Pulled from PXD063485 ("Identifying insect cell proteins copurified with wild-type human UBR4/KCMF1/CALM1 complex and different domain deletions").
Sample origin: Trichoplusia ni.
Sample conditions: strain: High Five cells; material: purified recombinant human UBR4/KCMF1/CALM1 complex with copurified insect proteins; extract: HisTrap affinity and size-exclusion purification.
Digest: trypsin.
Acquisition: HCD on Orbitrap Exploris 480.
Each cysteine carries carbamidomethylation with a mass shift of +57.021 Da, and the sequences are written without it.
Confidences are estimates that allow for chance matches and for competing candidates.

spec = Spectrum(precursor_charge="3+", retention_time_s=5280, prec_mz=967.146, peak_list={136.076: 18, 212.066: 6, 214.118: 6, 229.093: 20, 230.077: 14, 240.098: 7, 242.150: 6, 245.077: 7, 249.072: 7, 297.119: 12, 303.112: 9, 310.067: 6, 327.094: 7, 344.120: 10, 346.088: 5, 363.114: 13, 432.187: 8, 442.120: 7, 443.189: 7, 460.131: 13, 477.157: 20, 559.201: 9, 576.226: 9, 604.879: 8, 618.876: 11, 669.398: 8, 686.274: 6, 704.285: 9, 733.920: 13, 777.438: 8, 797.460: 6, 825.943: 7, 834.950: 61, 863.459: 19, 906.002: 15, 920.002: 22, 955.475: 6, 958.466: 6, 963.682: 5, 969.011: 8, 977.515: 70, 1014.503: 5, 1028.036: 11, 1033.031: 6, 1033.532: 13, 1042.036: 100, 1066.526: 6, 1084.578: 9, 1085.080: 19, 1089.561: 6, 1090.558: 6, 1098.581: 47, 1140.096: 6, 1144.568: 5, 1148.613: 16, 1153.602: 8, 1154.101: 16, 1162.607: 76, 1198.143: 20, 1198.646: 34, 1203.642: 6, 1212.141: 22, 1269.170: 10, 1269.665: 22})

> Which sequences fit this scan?
- EGRVILERALVTESDGIDEIQVNNDD (99%)

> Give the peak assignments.
b19^2 = 1042.036, b21^2 = 1162.607, b18^2 = 977.515, b15^2 = 834.950, b20^2 = 1098.581, b23^2 isotope = 1269.665, b22^2 = 1212.141, b17^2 = 920.002, y4 = 477.157, internal-NN = 229.093, b16^2 = 863.459, b21-17^2 = 1154.101, internal-ND = 230.077, y4-17 = 460.131, b19-17^2 = 1033.532, y3 = 363.114, b13^2 = 733.920, b11^2 = 618.876, internal-NND = 344.120, b23^2 = 1269.170, y6 = 704.285, y5 = 576.226, y5-17 = 559.201, b21-18^2 = 1153.602, b12^2 = 669.398, b14^2 = 777.438, internal-VNND = 443.189, b15-18^2 = 825.943, internal-DE = 245.077, y2 = 249.072, b19-18^2 = 1033.031, y6-18 = 686.274, internal-VN = 214.118, internal-IQ = 242.150, y3-17 = 346.088

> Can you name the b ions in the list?
b11, b12, b13, b14, b15, b16, b17, b18, b19, b20, b21, b22 and b23.

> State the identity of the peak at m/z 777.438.
The peak at m/z 777.438 is the ion b14^2, which here means the first 14 residues (EGRVILERALVTES), charge 2+.

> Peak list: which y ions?
y2, y3, y4, y5 and y6.